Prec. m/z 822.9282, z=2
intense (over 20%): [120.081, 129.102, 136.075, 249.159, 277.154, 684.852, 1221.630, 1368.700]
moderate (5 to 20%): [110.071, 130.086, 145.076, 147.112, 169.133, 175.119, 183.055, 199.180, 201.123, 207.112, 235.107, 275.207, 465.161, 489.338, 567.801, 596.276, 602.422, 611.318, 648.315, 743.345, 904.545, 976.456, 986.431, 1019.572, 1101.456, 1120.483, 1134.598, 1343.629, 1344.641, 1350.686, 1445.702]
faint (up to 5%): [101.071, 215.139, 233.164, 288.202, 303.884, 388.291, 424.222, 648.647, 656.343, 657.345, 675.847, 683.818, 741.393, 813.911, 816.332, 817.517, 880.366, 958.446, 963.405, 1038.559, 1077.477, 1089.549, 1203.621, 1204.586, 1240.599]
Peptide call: YIFSDDSSQLTIKK
Probability correct: 99%
Elemental formula: C74H117N17O25; Mass error: +0.7 ppm; Intensity explained: 74%; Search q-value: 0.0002; Source protein: Neural cell adhesion molecule 1 (NCAM1, P13591); Observed mass: 1643.842 Da; Stretches of unproven order: S8-Q9
Explained peaks:
101.07	imm Q
120.08	imm F
129.10	y1-H2O
130.09	y1-NH3
136.08	imm Y
147.11	y1
207.11	internal FS-CO
215.14	internal LT
235.11	internal FS
249.16	a2
275.21	y2
277.15	b2
388.29	y3
424.22	b3
465.16	internal FSDD
489.34	y4
567.80	y10^2
602.42	y5
611.32	y11^2
675.85	y12-H2O^2
684.85	y12^2
741.39	y13^2
817.52	y7
904.55	y8
1019.57	y9
1134.60	y10
1203.62	y11-H2O
1221.63	y11
1350.69	y12-H2O
1368.70	y12

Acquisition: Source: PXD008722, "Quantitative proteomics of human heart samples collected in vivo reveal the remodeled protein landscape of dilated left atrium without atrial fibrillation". Sample: Homo sapiens. Conditions of this sample: material: right atrium biopsy; clinical group: mitral valve regurgitation; fraction: 11. Cleaved with trypsin. The mass spectrometer used was Q Exactive, with HCD as the fragmentation method.